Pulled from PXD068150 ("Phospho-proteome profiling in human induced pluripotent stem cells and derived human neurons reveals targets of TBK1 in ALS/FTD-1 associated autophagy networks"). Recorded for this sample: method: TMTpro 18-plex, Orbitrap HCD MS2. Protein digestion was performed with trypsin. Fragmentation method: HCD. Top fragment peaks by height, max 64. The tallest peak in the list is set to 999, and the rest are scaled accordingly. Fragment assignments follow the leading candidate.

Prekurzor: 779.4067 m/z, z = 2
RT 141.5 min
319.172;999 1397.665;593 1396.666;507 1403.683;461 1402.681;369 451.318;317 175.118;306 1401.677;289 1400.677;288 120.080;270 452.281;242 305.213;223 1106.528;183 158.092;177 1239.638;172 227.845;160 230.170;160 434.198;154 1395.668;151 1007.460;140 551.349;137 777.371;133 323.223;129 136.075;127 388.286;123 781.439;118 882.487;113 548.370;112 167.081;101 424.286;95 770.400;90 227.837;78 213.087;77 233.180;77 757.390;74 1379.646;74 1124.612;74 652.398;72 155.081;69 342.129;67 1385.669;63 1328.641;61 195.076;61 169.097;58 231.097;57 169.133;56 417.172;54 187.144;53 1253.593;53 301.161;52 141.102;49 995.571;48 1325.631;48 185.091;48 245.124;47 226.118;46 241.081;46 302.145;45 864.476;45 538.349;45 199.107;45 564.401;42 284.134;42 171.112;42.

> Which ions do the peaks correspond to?
y(3) = 319.17, y(1) = 175.12, imm. F = 120.08, b(1) = 452.28, whole tag = 305.21, y(10) = 1106.53, y(1)-NH3 = 158.09, b(8) = 1239.64, y(4) = 434.20, y(9) = 1007.46, b(2) = 551.35, y(7) = 777.37, b(4) = 781.44, b(5) = 882.49, a(1) = 424.29, p-H2O²⁺ = 770.40, TE-H2O internal = 213.09, b(7) = 1124.61, b(3) = 652.40, TE internal = 231.10, y(4)-NH3 = 417.17, y(3)-H2O = 301.16, b(6) = 995.57, y(2)-NH3 = 245.12, y(3)-NH3 = 302.15, b(5)-H2O = 864.48

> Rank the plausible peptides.
  (tmtpro)-FVTETLEDGSR [firm, 99%]

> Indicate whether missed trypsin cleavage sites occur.
The peptide contains none.

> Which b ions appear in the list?
b1, b2, b3, b4, b5, b6, b7 and b8.

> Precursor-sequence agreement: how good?
That is an error of -1.2 ppm, since the calculated m/z is 779.4076.